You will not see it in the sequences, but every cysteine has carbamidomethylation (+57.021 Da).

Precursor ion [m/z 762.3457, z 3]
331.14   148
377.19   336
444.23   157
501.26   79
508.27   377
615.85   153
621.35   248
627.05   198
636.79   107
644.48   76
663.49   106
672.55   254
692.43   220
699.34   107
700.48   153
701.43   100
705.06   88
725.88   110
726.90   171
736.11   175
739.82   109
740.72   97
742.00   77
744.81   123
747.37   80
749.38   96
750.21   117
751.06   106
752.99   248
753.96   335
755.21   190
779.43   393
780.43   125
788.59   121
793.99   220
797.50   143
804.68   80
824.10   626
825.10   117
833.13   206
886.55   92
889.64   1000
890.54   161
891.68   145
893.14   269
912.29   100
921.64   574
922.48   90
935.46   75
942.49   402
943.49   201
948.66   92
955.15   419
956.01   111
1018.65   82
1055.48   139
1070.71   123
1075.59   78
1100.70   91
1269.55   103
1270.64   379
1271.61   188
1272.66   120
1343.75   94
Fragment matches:
ion	m/z
y3	377.19
y4	508.27
y5	621.35
y6	692.43
y7	779.43
y8	942.49
y9	1055.48
y11^2+	636.79
y14^2+	793.99
y16^2+	893.14
y17^2+	921.64
b3	331.14
b4	444.23
b5	501.26
b7	699.34
b12^2+	615.85
b13	1343.75
b13^2+	672.55
b14^2+	753.96
b15^2+	797.50
b16^2+	833.13
b17^2+	889.64
b18^2+	955.15
b13-H2O^2+	663.49
b15-H2O^2+	788.59
b16-H2O^2+	824.10
y7 isotope	780.43
y8 isotope	943.49
Putative peptide: VACIGPTGEQGCLYSAIMN(deam)DK (prob. 0.95)
PTMs: deamidation on N19; Molecular formula: C95H153N25O34S3; Monoisotopic mass: 2284.0174 Da; Error: -0.9 ppm; Explained intensity: 62%; Bond coverage: 12 of 20; Measured neutral mass: 2284.015 Da; Stretches of unproven order: V1-C3, P6-T7, G8-Q10, G11-C12, N19-K21

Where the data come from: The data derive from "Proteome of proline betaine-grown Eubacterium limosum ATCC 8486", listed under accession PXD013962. Material from Eubacterium limosum was analysed. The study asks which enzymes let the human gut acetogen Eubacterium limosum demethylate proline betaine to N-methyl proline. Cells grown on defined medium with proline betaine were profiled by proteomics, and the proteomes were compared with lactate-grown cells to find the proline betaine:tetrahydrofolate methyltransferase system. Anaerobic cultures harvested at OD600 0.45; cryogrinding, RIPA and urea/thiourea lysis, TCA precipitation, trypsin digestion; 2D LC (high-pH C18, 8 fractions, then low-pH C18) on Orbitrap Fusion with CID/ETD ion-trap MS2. Conditions of this sample: strain: ATCC 8486; material: cells; medium: defined medium with 50 mM proline betaine; treatment: growth substrate proline betaine. The digest was prepared with trypsin. Measured on Orbitrap Fusion. Expect fragment mass errors of up to 0.5 m/z.